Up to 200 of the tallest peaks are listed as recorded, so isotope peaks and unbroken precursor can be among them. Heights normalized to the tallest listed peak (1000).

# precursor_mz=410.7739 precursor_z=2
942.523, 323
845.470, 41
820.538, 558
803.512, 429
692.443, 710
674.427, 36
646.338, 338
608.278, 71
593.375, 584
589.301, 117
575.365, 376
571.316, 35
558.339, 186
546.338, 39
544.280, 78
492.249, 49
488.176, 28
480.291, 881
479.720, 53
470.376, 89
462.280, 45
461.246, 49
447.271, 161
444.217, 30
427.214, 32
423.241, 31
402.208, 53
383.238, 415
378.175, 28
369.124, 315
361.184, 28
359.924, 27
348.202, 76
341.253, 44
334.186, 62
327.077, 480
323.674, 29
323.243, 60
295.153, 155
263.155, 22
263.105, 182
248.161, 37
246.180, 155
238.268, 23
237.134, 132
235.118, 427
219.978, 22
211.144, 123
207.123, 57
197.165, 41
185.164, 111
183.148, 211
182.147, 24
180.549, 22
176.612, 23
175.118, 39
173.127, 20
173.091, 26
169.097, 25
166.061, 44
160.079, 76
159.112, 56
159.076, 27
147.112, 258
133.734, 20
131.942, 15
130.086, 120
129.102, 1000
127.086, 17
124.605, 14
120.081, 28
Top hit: KVLPHVK - firm, 99%
Modified residues: none; Chemical formula: C39H69N11O8; Theoretical neutral mass: 819.5331 Da; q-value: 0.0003; Order not shown by the fragments: none
Fragment matches:
147.112	y1
246.180	y2
383.238	y3
480.291	y4
593.375	y5
692.443	y6
341.253	b3
575.365	b5
674.427	b6
129.102	y1-H2O
130.086	y1-NH3
462.280	y4-H2O
211.144	b2-NH3
323.243	b3-H2O
558.339	b5-NH3
820.538	parent
334.186	int. PHV
348.202	int. LPH
447.271	int. VLPH

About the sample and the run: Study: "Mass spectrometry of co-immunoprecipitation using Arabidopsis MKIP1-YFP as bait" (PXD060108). Organism: Arabidopsis thaliana. Sample conditions: strain: Col-0; extract: anti-YFP co-immunoprecipitate. Digested with trypsin. Spectra were acquired on Q Exactive. These are deconvoluted peaks, so an ion of higher charge, the precursor included, can appear at its 1+ m/z.